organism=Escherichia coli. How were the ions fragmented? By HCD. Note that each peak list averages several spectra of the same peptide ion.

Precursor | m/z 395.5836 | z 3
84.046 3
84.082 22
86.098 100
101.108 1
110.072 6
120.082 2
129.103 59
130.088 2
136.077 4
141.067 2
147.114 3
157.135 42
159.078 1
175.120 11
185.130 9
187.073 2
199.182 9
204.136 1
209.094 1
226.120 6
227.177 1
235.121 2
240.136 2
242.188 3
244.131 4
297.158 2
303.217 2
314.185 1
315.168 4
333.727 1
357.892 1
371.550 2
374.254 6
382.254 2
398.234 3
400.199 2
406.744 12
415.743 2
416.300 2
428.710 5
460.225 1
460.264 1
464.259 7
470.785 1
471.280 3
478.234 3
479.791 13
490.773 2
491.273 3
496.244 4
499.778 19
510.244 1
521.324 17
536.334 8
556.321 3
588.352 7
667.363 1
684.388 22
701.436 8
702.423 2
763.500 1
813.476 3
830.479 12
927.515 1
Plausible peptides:
1) ILKEIGDRLK: high
Mods: none
Protein: UvrABC system protein A (uvrA, P0A698)
Position in protein: 459-468
Taxon: Escherichia coli
Order not shown by the fragments: G6-D7, R8-L9
Annotated peaks: 84.046 [E-18 immonium], 84.082 [K-17 immonium], 86.098 [L/I immonium], 101.108 [K immonium], 129.103 [y1-18], 130.088 [y1-17], 147.114 [y1], 199.182 [a2], 227.177 [b2], 242.188 [y2-18], 357.892 [y9^3], 415.743 [y7^2], 416.300 [y3], 470.785 [y8-18^2], 471.280 [y8-17^2], 479.791 [y8^2], 536.334 [y9^2], 588.352 [y5], 701.436 [y6], 830.479 [y7]